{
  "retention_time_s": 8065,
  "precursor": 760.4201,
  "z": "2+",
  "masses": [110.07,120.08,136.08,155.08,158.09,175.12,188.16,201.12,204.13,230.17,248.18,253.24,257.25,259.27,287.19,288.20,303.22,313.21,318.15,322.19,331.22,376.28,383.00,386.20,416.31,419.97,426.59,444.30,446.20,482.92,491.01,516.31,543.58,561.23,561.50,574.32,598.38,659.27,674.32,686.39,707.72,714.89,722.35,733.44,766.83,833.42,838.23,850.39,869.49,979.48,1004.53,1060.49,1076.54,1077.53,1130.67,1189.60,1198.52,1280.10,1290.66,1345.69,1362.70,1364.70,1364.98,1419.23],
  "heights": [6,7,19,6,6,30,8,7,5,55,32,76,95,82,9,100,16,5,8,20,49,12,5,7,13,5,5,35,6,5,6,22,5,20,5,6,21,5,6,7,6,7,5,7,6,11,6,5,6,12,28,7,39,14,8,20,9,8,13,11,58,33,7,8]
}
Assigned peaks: 175.12 -> y1, 288.20 -> y2, 516.31 -> y4, 979.48 -> y8, 1076.54 -> y9, 331.22 -> b1, 444.30 -> b2, 598.38 -> b4, 1004.53 -> b7, 158.09 -> y1-NH3, 386.20 -> y3-NH3, 303.22 -> a1, 416.31 -> a2, 318.15 -> PGY internal, 446.20 -> PGYQ internal, 561.23 -> PGYQD internal, 674.32 -> PGYQDI internal, 136.08 -> immonium Y, 230.17 -> tag ion
Peptide candidates:
#1 [+229.1629]-TLPGYQDIDLR, probability 0.99
Modified residues: a TMT 6/10/11-plex tag on the N-terminus
Elemental formula: C65[13C]4H111N16[15N]O21
Mass error: +0.8 ppm
Backbone bonds with an ion: 7 of 10
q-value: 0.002
Protein: Biotin--protein ligase (MGAL_10B013403, A0A8B6EU44)
Position in protein: 669-679
Observed mass: 1518.826 Da
Residues the ladder does not order: Y5-D7, I8-D9

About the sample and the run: Derived from Mytilus galloprovincialis. The sample: run type: fraction series; material: gills; mixed conditions: control, solvent control (acetone) and TDCPP 10 µg/L at 7 and 28 days; extract: high pH reversed-phase peptide fraction; fraction: fraction 4. Enzymatic digestion was performed using trypsin. Note that the instrument was LTQ Orbitrap Elite.